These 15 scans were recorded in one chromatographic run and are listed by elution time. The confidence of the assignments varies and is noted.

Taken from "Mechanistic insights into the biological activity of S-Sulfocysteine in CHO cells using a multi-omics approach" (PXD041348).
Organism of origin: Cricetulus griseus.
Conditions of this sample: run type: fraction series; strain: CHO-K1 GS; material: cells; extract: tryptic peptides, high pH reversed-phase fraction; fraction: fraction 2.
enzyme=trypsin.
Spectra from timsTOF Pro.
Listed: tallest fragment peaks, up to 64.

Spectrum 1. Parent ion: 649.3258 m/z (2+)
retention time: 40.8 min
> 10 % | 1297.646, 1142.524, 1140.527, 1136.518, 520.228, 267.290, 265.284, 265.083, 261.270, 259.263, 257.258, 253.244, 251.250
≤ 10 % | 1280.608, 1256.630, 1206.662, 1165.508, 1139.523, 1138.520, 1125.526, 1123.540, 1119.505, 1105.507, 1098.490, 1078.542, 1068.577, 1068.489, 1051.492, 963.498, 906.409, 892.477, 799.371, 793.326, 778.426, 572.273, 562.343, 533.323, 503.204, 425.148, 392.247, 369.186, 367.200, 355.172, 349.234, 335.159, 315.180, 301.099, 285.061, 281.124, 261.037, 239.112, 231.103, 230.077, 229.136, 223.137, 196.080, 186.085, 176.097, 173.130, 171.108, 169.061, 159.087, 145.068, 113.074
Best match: [TMTpro]-SIGTDNAC[Carbamidomethyl]R (strong)
Mods: a TMTpro tag on the N-terminus and carbamidomethylation on C8
Precursor error: -3.6 ppm
Backbone bonds with an ion: 7 of 8
Observed mass: 1296.637 Da
Assignments:
* 1297.646 = parent
* 520.228 = y4
* 778.426 = b5
* 1123.540 = b8
* 906.409 = y8
* 793.326 = y7
* 892.477 = b6
* 392.247 = b1
* 963.498 = b7
* 503.204 = y4-NH3
* 562.343 = b3

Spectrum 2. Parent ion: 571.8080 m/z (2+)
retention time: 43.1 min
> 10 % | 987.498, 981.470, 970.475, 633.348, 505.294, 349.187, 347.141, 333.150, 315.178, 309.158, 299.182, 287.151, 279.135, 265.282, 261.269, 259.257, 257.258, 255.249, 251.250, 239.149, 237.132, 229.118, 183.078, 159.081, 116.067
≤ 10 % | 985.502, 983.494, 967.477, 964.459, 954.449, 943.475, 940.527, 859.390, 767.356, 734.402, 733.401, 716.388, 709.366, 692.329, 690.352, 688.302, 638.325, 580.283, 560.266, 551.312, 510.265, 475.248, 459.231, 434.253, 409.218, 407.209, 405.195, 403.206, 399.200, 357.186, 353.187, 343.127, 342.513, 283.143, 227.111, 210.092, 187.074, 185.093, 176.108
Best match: [TMTpro]-EAQTFSR (strong)
Mods: a TMTpro tag on the N-terminus
Precursor error: -3.3 ppm
Backbone bonds with an ion: 4 of 6
Observed mass: 1141.601 Da
Assignments:
* 633.348 = b3
* 505.294 = b2
* 709.366 = y6
* 734.402 = b4
* 510.265 = y4
* 692.329 = y6-NH3
* 434.253 = b1
* 716.388 = b4-H2O
* 409.218 = y3
* 638.325 = y5

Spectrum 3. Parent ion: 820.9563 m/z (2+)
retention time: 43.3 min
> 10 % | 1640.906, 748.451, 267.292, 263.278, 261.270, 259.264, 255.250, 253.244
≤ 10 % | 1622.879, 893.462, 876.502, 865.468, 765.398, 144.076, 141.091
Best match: [TMTpro]-SQSSAQPAEK[TMTpro] (weak)
Observed mass: 1639.898 Da
Assignments:
* 1640.906 = parent
* 748.451 = y4
* 893.462 = b6
* 765.398 = b5
* 876.502 = y5
* 865.468 = a6

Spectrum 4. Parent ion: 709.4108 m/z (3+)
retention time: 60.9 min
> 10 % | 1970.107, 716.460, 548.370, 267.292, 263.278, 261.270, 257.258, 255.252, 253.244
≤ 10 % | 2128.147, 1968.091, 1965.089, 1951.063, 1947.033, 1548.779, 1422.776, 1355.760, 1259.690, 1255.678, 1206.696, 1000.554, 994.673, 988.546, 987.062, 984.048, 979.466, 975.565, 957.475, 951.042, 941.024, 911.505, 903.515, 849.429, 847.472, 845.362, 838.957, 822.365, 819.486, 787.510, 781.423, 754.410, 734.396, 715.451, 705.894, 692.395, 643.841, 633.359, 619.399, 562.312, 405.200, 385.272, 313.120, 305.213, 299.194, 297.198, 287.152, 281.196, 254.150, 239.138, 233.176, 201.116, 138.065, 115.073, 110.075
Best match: [TMTpro]-QEATDEK[TMTpro]PAPK[TMTpro] (strong)
Mods: a TMTpro tag on the N-terminus, a TMTpro tag on K7 and a TMTpro tag on K11
Precursor error: -4.5 ppm
Backbone bonds with an ion: 8 of 10
Observed mass: 2125.211 Da
Assignments:
* 716.460 = y4
* 548.370 = y2
* 705.894 = b7^2
* 849.429 = b5
* 562.312 = b2
* 619.399 = y3
* 633.359 = b3
* 847.472 = y10^2
* 305.213 = intact tag
* 754.410 = b8^2
* 838.957 = y10-NH3^2
* 734.396 = b4
* 781.423 = b9-NH3^2

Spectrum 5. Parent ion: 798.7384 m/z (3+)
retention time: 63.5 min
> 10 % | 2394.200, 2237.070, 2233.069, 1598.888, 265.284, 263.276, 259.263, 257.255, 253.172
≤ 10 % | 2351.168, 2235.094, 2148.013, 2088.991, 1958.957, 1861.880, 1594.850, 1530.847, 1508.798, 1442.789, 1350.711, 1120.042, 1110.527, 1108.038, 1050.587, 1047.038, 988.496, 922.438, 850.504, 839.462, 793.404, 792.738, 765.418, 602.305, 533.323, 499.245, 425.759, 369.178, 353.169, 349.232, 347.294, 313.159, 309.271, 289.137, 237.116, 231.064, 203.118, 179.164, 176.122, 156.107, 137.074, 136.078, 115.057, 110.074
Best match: [TMTpro]-DLSSGYSSQDAEK[TMTpro]QDR (weak)
Observed mass: 2393.193 Da
Assignments:
* 2394.200 = parent
* 136.078 = imm Y
* 1050.587 = y6
* 1861.880 = y14
* 792.738 = parent-H2O^3
* 533.323 = b2
* 922.438 = y14-H2O^2
* 850.504 = y4
* 425.759 = y4^2

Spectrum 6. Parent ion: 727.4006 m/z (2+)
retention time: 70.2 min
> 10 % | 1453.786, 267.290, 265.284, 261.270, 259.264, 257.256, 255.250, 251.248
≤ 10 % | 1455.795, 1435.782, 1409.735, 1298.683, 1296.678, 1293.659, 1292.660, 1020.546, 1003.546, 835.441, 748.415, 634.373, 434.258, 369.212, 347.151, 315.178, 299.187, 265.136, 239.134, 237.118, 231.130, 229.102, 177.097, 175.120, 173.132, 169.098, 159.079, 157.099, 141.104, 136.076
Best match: [TMTpro]-ETVNSPAIYR (strong)
Mods: a TMTpro tag on the N-terminus
Precursor error: -2.1 ppm
Backbone bonds with an ion: 6 of 9
Protein's organism: Cricetulus griseus
Observed mass: 1452.787 Da
Assignments:
* 136.076 = imm Y
* 175.120 = y1
* 835.441 = b5
* 1020.546 = y9
* 1003.546 = b7
* 434.258 = b1
* 634.373 = b3
* 748.415 = b4

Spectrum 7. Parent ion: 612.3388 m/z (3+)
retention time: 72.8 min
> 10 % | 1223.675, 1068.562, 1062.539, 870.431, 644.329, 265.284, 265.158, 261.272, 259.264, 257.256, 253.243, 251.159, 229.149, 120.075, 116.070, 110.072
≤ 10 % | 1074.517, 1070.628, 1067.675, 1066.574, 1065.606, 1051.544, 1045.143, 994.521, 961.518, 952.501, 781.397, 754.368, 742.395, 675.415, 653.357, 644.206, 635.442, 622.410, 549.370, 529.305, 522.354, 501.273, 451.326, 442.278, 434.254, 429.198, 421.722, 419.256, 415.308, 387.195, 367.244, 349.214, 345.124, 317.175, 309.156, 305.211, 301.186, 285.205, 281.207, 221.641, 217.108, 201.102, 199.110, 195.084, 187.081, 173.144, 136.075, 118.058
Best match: [TMTpro]-HSDPEVAC[Carbamidomethyl]LAK[TMTpro] (strong)
Mods: a TMTpro tag on the N-terminus, carbamidomethylation on C8 and a TMTpro tag on K11
Precursor error: +2.3 ppm
Backbone bonds with an ion: 7 of 10
Protein's organism: Cricetulus griseus
Observed mass: 1833.995 Da
Assignments:
* 644.329 = b3
* 110.072 = imm H
* 870.431 = b5
* 265.158 = b2^2
* 529.305 = b2
* 522.354 = y2
* 635.442 = y3
* 451.326 = y1
* 442.278 = b1
* 221.641 = b1^2

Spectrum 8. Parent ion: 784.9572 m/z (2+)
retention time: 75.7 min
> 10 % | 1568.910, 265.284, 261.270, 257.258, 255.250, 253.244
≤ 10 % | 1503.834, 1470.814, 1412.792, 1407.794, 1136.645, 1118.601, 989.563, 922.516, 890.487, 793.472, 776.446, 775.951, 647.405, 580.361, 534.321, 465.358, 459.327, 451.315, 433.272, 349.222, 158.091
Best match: [TMTpro]-QTLENVEK[TMTpro] (strong)
Mods: a TMTpro tag on the N-terminus and a TMTpro tag on K8
Precursor error: -4.3 ppm
Backbone bonds with an ion: 7 of 7
Protein's organism: Cricetulus griseus
Observed mass: 1567.900 Da
Assignments:
* 1568.910 = parent
* 776.446 = b4
* 580.361 = y2
* 890.487 = b5
* 793.472 = y4
* 775.951 = parent-H2O^2
* 647.405 = b3
* 451.315 = y1
* 1136.645 = y7
* 534.321 = b2
* 433.272 = b1
* 1118.601 = b7
* 989.563 = b6
* 922.516 = y5

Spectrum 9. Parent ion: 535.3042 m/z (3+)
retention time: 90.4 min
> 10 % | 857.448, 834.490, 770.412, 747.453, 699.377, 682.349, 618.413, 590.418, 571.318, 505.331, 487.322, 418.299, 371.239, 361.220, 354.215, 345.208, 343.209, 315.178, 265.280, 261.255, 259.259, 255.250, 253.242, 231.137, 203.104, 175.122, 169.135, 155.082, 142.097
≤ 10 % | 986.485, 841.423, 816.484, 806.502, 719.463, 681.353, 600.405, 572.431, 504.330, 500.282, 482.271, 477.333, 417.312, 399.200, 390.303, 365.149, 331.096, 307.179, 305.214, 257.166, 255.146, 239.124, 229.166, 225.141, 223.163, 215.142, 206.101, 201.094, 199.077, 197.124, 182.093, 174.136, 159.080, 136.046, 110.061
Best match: [TMTpro]-LSLESAQAEPVR (very strong)
Mods: a TMTpro tag on the N-terminus
Precursor error: +0.4 ppm
Backbone bonds with an ion: 10 of 11
Observed mass: 1602.891 Da
Assignments:
* 505.331 = b2
* 618.413 = b3
* 418.299 = b1
* 571.318 = y5
* 175.122 = y1
* 699.377 = y6
* 371.239 = y3
* 747.453 = b4
* 682.349 = y6-NH3
* 354.215 = y3-NH3
* 487.322 = b2-H2O
* 590.418 = a3
* 857.448 = y8
* 770.412 = y7
* 834.490 = b5
* 816.484 = b5-H2O
* 390.303 = a1
* 482.271 = y4-H2O
* 500.282 = y4
* 305.214 = intact tag
* 600.405 = b3-H2O
* 477.333 = a2
* 719.463 = a4
* 986.485 = y9

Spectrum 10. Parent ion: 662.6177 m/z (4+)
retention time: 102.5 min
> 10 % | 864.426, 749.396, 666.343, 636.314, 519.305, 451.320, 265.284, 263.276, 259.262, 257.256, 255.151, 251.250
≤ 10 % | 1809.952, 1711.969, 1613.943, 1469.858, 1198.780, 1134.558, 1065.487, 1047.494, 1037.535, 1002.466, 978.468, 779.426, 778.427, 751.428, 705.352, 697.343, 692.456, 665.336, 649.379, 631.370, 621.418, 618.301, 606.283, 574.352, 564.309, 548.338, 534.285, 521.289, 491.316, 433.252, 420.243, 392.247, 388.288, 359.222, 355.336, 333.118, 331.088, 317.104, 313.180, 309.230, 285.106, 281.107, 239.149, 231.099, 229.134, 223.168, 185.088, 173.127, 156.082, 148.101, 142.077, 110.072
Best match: [TMTpro]-SEDLDNSIDK[TMTpro]TEAGIK[TMTpro] (strong)
Mods: a TMTpro tag on the N-terminus, a TMTpro tag on K10 and a TMTpro tag on K16
Precursor error: -4.4 ppm
Backbone bonds with an ion: 11 of 15
Observed mass: 2646.442 Da
Assignments:
* 636.314 = b3
* 864.426 = b5
* 749.396 = b4
* 451.320 = y1
* 1469.858 = y8
* 392.247 = b1
* 692.456 = y4
* 521.289 = b2
* 621.418 = y3
* 1809.952 = b11-NH3
* 1047.494 = b7-H2O
* 1065.487 = b7
* 978.468 = b6
* 618.301 = b3-H2O

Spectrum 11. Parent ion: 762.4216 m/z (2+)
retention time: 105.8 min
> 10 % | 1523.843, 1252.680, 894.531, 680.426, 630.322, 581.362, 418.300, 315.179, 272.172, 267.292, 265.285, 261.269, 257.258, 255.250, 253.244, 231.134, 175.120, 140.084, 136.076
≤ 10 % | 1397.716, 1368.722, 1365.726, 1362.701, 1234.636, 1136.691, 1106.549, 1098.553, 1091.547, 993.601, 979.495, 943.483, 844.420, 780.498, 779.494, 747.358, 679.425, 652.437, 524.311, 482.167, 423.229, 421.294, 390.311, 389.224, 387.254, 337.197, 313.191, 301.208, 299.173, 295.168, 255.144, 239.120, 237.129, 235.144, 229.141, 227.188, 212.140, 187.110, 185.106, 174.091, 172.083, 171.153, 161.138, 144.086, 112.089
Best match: [TMTpro]-LYVVDVGSDPR (very strong)
Mods: a TMTpro tag on the N-terminus
Precursor error: -1.9 ppm
Backbone bonds with an ion: 8 of 10
Observed mass: 1522.829 Da
Assignments:
* 1523.843 = parent
* 175.120 = y1
* 272.172 = y2
* 1252.680 = b9
* 894.531 = b5
* 418.300 = b1
* 136.076 = imm Y
* 680.426 = b3
* 581.362 = b2
* 630.322 = y6
* 255.144 = y2-NH3
* 993.601 = b6
* 1106.549 = y10
* 652.437 = a3
* 844.420 = y8
* 779.494 = b4
* 943.483 = y9
* 390.311 = a1

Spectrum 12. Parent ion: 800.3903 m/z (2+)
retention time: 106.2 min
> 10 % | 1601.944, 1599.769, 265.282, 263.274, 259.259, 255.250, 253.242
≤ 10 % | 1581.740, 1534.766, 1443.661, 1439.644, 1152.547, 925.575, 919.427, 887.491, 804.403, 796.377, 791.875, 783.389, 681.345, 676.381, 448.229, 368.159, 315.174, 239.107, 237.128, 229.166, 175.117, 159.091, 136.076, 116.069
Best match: [TMTpro]-NFDDIQDSWR (strong)
Mods: a TMTpro tag on the N-terminus
Precursor error: +0.7 ppm
Backbone bonds with an ion: 4 of 9
Protein's organism: Cricetulus griseus
Observed mass: 1598.766 Da
Assignments:
* 1599.769 = parent
* 159.091 = imm W
* 175.117 = y1
* 448.229 = y3
* 796.377 = b4
* 804.403 = y6
* 919.427 = y7
* 1152.547 = b7
* 681.345 = b3
* 791.875 = parent-NH3^2

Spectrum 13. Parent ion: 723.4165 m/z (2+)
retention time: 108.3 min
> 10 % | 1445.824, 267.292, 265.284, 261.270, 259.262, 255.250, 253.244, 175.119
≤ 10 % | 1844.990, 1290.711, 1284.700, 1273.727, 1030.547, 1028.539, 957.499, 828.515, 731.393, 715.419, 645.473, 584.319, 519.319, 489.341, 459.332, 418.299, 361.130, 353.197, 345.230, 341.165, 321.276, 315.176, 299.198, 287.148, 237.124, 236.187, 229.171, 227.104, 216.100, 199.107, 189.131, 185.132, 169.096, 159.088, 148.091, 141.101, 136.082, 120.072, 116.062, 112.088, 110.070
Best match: [TMTpro]-LAPELSQLDR (strong)
Mods: a TMTpro tag on the N-terminus
Precursor error: -1.8 ppm
Backbone bonds with an ion: 4 of 9
Observed mass: 1444.818 Da
Assignments:
* 1445.824 = parent
* 175.119 = y1
* 957.499 = y8
* 1028.539 = y9
* 418.299 = b1
* 489.341 = b2
* 828.515 = b5
* 112.088 = imm R-NH3

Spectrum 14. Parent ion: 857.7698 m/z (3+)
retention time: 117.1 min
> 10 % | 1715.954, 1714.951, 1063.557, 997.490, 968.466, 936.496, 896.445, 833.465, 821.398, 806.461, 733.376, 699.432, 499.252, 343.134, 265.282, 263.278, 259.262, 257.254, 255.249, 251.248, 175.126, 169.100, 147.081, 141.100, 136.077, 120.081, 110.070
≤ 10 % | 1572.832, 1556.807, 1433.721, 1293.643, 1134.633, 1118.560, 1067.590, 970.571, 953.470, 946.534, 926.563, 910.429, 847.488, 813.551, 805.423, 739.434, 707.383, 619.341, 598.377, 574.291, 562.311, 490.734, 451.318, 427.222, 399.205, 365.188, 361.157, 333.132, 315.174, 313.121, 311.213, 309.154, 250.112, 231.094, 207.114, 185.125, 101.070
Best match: [TMTpro]-EAGGNYTPALTEQEVYAQVAR (strong)
Mods: a TMTpro tag on the N-terminus
Precursor error: -2.4 ppm
Backbone bonds with an ion: 9 of 20
Protein's organism: Cricetulus griseus
Observed mass: 2570.288 Da
Assignments:
* 136.077 = imm Y
* 733.376 = b5
* 968.466 = y17-NH3^2
* 997.490 = b7
* 896.445 = b6
* 806.461 = y7
* 1063.557 = y9
* 101.070 = imm Q
* 1293.643 = y11
* 1556.807 = y14-H2O
* 619.341 = b4
* 707.383 = y6
* 562.311 = b3

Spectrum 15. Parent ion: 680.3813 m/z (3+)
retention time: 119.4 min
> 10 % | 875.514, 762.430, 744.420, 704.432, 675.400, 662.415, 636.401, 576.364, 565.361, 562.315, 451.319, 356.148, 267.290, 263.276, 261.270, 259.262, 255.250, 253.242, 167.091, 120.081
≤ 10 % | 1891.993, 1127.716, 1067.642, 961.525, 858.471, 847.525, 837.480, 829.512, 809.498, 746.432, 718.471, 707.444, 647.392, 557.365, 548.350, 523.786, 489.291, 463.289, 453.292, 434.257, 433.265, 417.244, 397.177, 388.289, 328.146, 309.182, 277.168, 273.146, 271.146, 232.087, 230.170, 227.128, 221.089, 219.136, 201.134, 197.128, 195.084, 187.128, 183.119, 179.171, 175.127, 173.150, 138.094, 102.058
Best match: [TMTpro]-ASLQQELEEAANK[TMTpro] (strong)
Mods: a TMTpro tag on the N-terminus and a TMTpro tag on K13
Precursor error: +1.4 ppm
Backbone bonds with an ion: 8 of 12
Protein's organism: Cricetulus griseus
Observed mass: 2038.122 Da
Assignments:
* 704.432 = b4
* 576.364 = b3
* 565.361 = y2
* 451.319 = y1
* 636.401 = y3
* 961.525 = b6
* 463.289 = b2
* 707.444 = y4
Probably co-isolated: [TMTpro]-EQLSLPEEFPNK[TMTpro], 3+, precursor 680.38. Ions: b2 562.315, y3 662.415, b3 675.400, b4 762.430, b5 875.514